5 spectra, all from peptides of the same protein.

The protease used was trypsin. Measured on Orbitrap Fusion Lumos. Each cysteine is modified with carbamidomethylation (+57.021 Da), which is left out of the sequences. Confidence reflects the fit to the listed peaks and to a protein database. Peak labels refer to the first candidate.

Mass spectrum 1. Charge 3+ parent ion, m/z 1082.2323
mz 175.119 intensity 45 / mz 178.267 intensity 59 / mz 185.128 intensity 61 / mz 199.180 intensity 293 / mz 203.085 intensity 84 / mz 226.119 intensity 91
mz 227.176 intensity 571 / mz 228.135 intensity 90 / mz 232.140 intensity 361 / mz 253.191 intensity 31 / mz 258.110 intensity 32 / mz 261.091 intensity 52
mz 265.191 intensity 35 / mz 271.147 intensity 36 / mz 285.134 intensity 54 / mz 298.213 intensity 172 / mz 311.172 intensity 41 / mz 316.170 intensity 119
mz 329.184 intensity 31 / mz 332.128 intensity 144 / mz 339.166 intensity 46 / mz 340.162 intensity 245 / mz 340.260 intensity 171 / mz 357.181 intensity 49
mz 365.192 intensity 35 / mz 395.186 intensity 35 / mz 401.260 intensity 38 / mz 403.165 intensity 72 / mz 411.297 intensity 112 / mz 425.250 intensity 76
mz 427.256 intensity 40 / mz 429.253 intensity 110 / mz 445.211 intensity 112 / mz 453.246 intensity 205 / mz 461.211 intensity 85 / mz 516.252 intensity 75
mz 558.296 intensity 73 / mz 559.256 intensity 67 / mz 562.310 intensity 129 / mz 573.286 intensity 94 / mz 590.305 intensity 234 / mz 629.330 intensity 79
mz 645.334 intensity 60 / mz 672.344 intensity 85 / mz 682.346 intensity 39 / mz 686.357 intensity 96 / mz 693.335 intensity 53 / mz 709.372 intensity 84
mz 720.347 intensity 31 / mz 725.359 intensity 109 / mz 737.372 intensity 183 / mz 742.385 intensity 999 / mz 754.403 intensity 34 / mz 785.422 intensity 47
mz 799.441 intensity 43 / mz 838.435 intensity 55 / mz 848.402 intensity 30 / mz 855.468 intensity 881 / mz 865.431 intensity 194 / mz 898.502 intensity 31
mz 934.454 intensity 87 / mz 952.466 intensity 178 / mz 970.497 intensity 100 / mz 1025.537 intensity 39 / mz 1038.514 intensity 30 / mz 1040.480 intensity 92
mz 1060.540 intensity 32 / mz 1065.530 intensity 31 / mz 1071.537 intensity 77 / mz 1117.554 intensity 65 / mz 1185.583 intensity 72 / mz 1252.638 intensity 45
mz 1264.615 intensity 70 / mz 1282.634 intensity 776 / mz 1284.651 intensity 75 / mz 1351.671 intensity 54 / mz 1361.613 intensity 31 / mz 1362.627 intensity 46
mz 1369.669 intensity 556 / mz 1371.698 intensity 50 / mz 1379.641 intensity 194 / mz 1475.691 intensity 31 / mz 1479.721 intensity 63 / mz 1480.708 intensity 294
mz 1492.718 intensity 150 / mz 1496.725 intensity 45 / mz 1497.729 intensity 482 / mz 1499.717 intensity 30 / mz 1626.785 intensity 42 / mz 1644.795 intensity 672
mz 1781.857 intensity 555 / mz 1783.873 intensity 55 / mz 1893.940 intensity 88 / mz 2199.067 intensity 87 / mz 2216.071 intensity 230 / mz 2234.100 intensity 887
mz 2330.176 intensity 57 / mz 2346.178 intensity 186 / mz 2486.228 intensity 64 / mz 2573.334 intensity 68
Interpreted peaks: y(7) at 742.385, y(20) at 2234.100, y(8) at 855.468, y(12) at 1282.634, y(15) at 1644.795, b(2) at 227.176, y(13) at 1369.669, y(16) at 1781.857, y(14) at 1497.729, y(2) at 232.140, y(14)-NH3 at 1480.708, a(2) at 199.180, int PQN at 340.162, int PQNLH at 590.305, y(20)-H2O at 2216.071, int IPQN at 453.246, int PQNLHF at 737.372, int LIA at 298.213, b(3) at 340.260, int AME at 332.128, int IAM at 316.170, b(4) at 411.297, int IAME at 445.211, int LIAM at 429.253, y(7)-NH3 at 725.359, y(9) at 970.497, int PQ at 226.119, int NL at 228.135, y(4) at 461.211, int AM at 203.085, y(10) at 1071.537, y(11) at 1185.583, int AMEA at 403.165, y(12)-H2O at 1264.615, y(20)^2 at 1117.554, y(14)-H2O at 1479.721, int IA at 185.128, y(6) at 645.334, y(21)-NH3 at 2330.176, y(8)-NH3 at 838.435, int HF at 285.134, y(13)-H2O at 1351.671, int ME at 261.091, y(1) at 175.119, b(8) at 799.441, y(15)-H2O at 1626.785, int NLH at 365.192, int EAG at 258.110, b(9) at 898.502
Peptide: ILIAMEAGVIPQNLHFQSPNTDIPALNDGR
Est. probability: 99%
Close rivals: none

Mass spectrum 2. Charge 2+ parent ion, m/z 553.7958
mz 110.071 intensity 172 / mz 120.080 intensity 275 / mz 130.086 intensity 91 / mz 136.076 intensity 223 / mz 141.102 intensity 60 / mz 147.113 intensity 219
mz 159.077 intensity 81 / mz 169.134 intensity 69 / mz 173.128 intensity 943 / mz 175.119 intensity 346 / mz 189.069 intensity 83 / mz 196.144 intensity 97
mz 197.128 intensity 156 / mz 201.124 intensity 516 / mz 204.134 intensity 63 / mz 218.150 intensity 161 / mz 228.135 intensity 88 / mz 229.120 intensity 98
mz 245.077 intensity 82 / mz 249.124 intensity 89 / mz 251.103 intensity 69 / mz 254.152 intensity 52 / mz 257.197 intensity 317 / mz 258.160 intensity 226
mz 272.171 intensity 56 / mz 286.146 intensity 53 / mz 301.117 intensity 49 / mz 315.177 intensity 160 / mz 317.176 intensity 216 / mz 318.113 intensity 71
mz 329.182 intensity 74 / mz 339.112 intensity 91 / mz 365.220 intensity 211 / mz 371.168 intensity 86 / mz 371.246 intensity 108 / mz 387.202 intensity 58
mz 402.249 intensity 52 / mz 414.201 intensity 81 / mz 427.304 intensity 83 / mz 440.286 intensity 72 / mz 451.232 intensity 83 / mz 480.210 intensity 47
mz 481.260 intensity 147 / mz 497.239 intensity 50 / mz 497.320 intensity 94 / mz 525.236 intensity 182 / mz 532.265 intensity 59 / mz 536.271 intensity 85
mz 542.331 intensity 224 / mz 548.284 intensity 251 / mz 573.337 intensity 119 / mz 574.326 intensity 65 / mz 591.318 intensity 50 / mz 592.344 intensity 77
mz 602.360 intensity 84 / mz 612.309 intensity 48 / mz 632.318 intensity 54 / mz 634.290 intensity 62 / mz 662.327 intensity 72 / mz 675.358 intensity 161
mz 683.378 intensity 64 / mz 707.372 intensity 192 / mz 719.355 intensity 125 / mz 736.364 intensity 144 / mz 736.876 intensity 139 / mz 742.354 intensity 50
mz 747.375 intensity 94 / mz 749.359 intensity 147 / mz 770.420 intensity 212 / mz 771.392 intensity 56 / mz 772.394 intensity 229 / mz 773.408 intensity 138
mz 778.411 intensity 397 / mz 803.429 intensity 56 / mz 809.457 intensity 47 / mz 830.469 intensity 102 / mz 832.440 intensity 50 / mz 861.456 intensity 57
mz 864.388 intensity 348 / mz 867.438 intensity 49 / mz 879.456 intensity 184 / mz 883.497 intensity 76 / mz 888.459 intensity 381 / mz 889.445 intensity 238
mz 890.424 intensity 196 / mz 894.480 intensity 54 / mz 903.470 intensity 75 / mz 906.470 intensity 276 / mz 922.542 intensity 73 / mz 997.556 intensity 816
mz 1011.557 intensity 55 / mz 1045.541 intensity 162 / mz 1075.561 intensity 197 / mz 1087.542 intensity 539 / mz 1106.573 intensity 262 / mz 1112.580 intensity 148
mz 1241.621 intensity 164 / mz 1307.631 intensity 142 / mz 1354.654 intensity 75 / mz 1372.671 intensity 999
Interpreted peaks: a(2) at 173.128, b(2) at 201.124, y(7) at 778.411, y(8)-H2O at 888.459, y(8) at 906.470, immonium F at 120.080, b(8) at 889.445, y(1) at 147.113, y(3) at 365.220, y(6) at 707.372, y(2) at 218.150, y(1)-NH3 at 130.086, int ADNI at 414.201, y(5) at 592.344, b(3) at 329.182, b(5)-H2O at 497.239, int ADN at 301.117
Peptide: SLQADNIFAK
Est. probability: 99%
Close rivals: none

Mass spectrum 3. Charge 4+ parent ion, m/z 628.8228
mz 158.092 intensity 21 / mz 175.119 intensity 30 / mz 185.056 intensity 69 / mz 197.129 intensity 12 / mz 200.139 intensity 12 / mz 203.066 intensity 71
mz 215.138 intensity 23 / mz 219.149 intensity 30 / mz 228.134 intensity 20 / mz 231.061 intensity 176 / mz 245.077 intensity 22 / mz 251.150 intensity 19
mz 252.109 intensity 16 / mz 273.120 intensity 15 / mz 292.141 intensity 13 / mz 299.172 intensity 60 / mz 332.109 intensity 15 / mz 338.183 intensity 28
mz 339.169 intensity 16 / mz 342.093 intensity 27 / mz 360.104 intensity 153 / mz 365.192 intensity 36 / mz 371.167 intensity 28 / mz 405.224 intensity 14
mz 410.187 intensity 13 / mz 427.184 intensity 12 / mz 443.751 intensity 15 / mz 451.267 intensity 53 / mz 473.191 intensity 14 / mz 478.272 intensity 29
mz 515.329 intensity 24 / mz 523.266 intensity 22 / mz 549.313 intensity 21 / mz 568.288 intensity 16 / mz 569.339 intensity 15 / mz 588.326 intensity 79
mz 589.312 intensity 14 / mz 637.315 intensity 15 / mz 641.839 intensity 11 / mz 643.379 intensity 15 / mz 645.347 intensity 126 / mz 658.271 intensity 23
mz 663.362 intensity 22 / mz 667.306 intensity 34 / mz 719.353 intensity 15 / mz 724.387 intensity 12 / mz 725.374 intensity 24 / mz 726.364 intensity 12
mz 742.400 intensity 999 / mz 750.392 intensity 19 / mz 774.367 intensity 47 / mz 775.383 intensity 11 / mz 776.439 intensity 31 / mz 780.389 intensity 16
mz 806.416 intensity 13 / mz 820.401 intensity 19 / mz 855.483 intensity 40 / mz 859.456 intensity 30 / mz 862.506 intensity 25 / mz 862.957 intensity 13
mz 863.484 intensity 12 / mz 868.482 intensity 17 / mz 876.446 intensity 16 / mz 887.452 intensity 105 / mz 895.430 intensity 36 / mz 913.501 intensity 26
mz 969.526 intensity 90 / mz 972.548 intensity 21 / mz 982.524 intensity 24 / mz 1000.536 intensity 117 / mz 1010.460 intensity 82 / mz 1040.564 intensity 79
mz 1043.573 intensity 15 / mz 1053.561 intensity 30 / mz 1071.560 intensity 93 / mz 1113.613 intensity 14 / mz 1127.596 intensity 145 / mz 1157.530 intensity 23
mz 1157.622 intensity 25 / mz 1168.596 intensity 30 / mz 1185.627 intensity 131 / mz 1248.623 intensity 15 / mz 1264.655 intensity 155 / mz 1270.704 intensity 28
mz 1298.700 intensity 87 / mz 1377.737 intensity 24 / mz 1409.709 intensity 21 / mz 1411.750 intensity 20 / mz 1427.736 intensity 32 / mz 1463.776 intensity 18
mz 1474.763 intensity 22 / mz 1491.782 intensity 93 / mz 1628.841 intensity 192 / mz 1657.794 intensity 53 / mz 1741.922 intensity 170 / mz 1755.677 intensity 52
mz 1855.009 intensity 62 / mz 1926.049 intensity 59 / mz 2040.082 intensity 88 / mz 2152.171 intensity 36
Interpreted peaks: y(6) at 742.400, y(14) at 1628.841, b(2) at 231.061, y(15) at 1741.922, y(11) at 1264.655, b(3) at 360.104, y(10) at 1127.596, y(5) at 645.347, y(13) at 1491.782, y(8) at 969.526, y(18) at 2040.082, y(9) at 1040.564, y(4) at 588.326, a(2) at 203.066, y(16) at 1855.009, int LNA at 299.172, y(17) at 1926.049, b(15) at 1657.794, y(3) at 451.267, y(7) at 855.483, int LHN at 365.192, y(1) at 175.119, y(2) at 338.183, b(3)-H2O at 342.093, y(12) at 1377.737, y(6)-NH3 at 725.374, b(6) at 658.271, y(13)-NH3 at 1474.763, int DE at 245.077, y(1)-NH3 at 158.092, int LN at 228.134, b(15)-H2O^2 at 820.401, int LH at 251.150, int HN at 252.109, int PGHLY at 568.288, a(3) at 332.109, b(11) at 1248.623, int SAN at 273.120, int IPGH at 405.224, b(4) at 473.191, int PGH at 292.141, y(14)-NH3^2 at 806.416, y(15)-NH3^2 at 862.957, int LN-CO at 200.139
Peptide: DDELNALLHNIHSANIPGHLYR
Est. probability: 99%
Close rivals: none

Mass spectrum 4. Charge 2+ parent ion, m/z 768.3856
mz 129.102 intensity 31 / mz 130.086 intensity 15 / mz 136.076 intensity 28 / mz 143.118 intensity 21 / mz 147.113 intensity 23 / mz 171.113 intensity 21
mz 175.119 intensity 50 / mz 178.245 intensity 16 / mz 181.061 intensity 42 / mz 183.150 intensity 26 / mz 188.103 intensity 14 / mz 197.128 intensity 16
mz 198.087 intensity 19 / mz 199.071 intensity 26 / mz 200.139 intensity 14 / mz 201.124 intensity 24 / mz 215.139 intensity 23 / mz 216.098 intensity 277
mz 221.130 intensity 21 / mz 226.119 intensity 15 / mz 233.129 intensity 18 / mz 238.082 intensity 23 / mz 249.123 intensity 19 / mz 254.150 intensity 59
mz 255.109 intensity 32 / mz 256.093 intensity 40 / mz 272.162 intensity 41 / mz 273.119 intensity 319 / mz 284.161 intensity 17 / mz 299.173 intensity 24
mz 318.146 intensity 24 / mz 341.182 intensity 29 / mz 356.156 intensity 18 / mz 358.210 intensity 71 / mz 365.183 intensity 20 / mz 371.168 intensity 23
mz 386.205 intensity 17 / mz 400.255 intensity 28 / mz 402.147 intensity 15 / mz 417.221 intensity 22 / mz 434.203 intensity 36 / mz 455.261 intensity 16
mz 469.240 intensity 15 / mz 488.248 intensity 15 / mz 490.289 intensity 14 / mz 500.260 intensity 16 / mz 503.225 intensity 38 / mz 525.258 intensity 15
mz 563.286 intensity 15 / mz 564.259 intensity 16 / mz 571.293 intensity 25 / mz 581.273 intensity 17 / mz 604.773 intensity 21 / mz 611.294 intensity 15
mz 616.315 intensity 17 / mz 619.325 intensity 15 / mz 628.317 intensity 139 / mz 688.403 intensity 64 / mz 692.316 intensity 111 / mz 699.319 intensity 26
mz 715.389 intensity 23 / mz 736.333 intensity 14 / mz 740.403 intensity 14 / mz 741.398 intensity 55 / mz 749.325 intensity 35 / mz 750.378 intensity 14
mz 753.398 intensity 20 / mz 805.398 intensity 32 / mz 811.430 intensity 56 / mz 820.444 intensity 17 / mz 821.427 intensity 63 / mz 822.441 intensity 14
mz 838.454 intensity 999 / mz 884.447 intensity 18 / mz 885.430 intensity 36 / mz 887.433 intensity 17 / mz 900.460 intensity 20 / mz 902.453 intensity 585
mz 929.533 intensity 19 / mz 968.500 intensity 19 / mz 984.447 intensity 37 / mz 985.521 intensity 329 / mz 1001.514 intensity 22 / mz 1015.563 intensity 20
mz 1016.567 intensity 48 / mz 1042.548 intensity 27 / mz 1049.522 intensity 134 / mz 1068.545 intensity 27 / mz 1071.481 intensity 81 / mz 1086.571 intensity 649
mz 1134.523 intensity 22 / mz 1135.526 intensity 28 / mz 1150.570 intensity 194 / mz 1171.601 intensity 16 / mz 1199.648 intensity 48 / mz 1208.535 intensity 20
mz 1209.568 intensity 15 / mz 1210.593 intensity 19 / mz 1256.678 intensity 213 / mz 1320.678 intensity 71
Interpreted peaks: y(8)-CH4SO at 838.454, y(10)-CH4SO at 1086.571, y(8) at 902.453, y(9)-CH4SO at 985.521, b(3) at 273.119, b(2) at 216.098, y(12)-CH4SO at 1256.678, y(10) at 1150.570, y(6)-CH4SO at 628.317, y(9) at 1049.522, y(6) at 692.316, y(12) at 1320.678, a(4) at 358.210, int GIT-H2O at 254.150, y(7)-CH4SO at 741.398, y(1) at 175.119, y(11)-CH4SO at 1199.648, int GIT at 272.162, b(3)-NH3 at 256.093, y(8)-NH3 at 885.430, b(3)-H2O at 255.109, y(7) at 805.398, b(2)-NH3 at 199.071, y(5)-CH4SO at 571.293, int QGI at 299.173, y(3) at 417.221, b(2)-H2O at 198.087, b(9)-NH3 at 884.447, b(4) at 386.205, b(6)-H2O at 616.315, y(4) at 564.259, y(4)-CH4SO at 500.260, b(5)-H2O at 469.240, a(2) at 188.103
Peptide: SQGITFPIGAM[+15.9949]QNR
Est. probability: 99%
Close rivals: none

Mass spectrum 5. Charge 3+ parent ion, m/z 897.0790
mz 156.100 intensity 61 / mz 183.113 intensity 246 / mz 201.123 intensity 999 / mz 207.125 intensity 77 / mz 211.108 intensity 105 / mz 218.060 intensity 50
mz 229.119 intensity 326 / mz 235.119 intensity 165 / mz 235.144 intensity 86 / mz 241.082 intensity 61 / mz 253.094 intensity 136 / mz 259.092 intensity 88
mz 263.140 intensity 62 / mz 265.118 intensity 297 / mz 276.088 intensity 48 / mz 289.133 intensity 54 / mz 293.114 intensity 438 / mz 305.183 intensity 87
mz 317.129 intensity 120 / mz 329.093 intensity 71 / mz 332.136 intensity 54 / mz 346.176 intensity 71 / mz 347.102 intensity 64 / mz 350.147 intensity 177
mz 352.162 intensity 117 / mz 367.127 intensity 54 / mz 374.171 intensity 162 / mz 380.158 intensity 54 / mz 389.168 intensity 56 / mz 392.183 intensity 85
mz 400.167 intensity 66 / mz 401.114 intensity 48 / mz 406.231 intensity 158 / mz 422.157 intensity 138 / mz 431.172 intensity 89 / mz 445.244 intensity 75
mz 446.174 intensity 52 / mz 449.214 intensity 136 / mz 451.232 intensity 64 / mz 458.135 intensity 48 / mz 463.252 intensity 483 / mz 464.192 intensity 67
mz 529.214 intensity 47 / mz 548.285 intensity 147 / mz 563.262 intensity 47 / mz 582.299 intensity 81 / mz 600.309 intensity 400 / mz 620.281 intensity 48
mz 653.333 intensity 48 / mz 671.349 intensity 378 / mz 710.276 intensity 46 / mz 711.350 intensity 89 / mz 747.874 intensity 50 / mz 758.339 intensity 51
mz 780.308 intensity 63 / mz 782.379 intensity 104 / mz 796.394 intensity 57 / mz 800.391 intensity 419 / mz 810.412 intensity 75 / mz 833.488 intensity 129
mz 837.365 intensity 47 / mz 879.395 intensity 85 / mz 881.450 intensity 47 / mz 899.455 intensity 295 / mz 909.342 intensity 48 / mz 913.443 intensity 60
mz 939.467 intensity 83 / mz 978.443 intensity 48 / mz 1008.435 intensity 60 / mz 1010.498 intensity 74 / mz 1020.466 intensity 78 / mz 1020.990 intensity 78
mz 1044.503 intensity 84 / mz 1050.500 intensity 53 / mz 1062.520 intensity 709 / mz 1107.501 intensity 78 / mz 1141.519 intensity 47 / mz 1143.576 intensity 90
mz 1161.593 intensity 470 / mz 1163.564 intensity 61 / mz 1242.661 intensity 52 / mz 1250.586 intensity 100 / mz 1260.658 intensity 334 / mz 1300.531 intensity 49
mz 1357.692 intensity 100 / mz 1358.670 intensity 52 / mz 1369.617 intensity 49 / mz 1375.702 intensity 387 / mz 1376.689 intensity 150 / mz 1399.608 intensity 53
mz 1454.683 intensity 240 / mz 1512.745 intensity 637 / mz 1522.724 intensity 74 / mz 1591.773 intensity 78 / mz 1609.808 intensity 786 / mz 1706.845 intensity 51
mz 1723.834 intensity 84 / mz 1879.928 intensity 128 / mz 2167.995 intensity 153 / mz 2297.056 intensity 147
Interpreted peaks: a(2) at 201.123, y(15) at 1609.808, y(10) at 1062.520, y(14) at 1512.745, y(5) at 463.252, y(11) at 1161.593, int YE at 293.114, y(8) at 800.391, y(6) at 600.309, y(13) at 1375.702, y(7) at 671.349, y(12) at 1260.658, b(2) at 229.119, int YE-CO at 265.118, y(9) at 899.455, int PHD at 350.147, int PH at 235.119, b(3)-H2O at 374.171, y(4) at 406.231, int PHDVV at 548.285, int YEE at 422.157, int HD at 253.094, int PHDV at 449.214, y(18) at 1879.928, int CGV at 317.129, int HDV at 352.162, b(2)-H2O at 211.108, y(8)-H2O at 782.379, y(13)-H2O at 1357.692, y(11)-H2O at 1143.576, int CGVN at 431.172, int PHDVVY at 711.350, int EE at 259.092, y(3) at 305.183, int VY-CO at 235.144, b(3) at 392.183, y(16) at 1723.834, y(10)-H2O at 1044.503, y(6)-H2O at 582.299, y(15)-H2O at 1591.773, int PH-CO at 207.125, y(5)-H2O at 445.244, int ECG-H2O at 329.093, int NPHD at 464.192, int HDVV at 451.232, int ECG at 347.102, int VY at 263.140, int EE-H2O at 241.082, y(15)-H2O^2 at 796.394, y(12)-H2O at 1242.661, int ECGV at 446.174, y(13)-NH3 at 1358.670, y(14)-H2O^2 at 747.874, int CG at 218.060, y(7)-H2O at 653.333, y(9)-H2O at 881.450
Peptide: EVYEECGVNPHDVVYVEAHGTGTK
Est. probability: 99%
Close rivals: none

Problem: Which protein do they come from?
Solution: Fatty acid synthase (g.38084, A0A1B6FRX1, Cuerna arida).

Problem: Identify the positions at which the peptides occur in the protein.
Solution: SQGITFPIGAMQNR (104-117), EVYEECGVNPHDVVYVEAHGTGTK (121-144), ILIAMEAGVIPQNLHFQSPNTDIPALNDGR (190-219), DDELNALLHNIHSANIPGHLYR (292-313), SLQADNIFAK (509-518).

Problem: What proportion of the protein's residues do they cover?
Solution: 17%, that is 100 of 590 residues.